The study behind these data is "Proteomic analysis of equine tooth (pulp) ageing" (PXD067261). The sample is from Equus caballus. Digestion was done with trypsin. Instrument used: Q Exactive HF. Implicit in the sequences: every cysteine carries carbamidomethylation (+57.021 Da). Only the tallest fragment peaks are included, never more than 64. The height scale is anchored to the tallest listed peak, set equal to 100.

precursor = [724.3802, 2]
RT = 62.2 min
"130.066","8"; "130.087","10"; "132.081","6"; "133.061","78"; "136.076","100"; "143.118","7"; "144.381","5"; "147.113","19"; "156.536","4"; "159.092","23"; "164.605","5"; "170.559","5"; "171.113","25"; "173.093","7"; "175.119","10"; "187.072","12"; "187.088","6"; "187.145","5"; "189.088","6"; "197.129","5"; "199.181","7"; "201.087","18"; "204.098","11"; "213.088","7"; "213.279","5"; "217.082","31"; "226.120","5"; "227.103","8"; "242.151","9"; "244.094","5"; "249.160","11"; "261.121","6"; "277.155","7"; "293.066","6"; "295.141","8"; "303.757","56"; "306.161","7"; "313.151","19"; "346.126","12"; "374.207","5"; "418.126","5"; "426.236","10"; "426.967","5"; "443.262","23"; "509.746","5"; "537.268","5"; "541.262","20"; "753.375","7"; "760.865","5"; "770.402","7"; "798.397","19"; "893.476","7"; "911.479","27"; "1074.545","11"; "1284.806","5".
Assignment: IPSQIDSGLYLGAN
Confidence: 0.98
Mods: none; Bond coverage: 7 of 13; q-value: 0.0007; Species: Equus caballus; Termini: one end was not made by the enzyme; Stretches of unproven order: I1-Q4, I5-G8
Labelled peaks:
"130.066","8" ?; "130.087","10" ?; "132.081","6" ?; "133.061","78" y1; "136.076","100" imm Y; "143.118","7" ?; "144.381","5" ?; "147.113","19" ?; "156.536","4" ?; "159.092","23" ?; "164.605","5" ?; "170.559","5" ?; "171.113","25" ?; "173.093","7" ?; "175.119","10" ?; "187.072","12" y2-NH3; "187.088","6" ?; "187.145","5" ?; "189.088","6" ?; "197.129","5" ?; "199.181","7" ?; "201.087","18" ?; "204.098","11" y2; "213.088","7" ?; "213.279","5" ?; "217.082","31" ?; "226.120","5" ?; "227.103","8" ?; "242.151","9" internal LGA; "244.094","5" y3-NH3; "249.160","11" ?; "261.121","6" y3; "277.155","7" ?; "293.066","6" ?; "295.141","8" internal PSQ-H2O; "303.757","56" ?; "306.161","7" ?; "313.151","19" internal PSQ; "346.126","12" ?; "374.207","5" y4; "418.126","5" ?; "426.236","10" b4; "426.967","5" ?; "443.262","23" ?; "509.746","5" ?; "537.268","5" y5; "541.262","20" internal PSQID; "753.375","7" ?; "760.865","5" ?; "770.402","7" a8; "798.397","19" b8; "893.476","7" b9-H2O; "911.479","27" b9; "1074.545","11" b10; "1284.806","5" ?.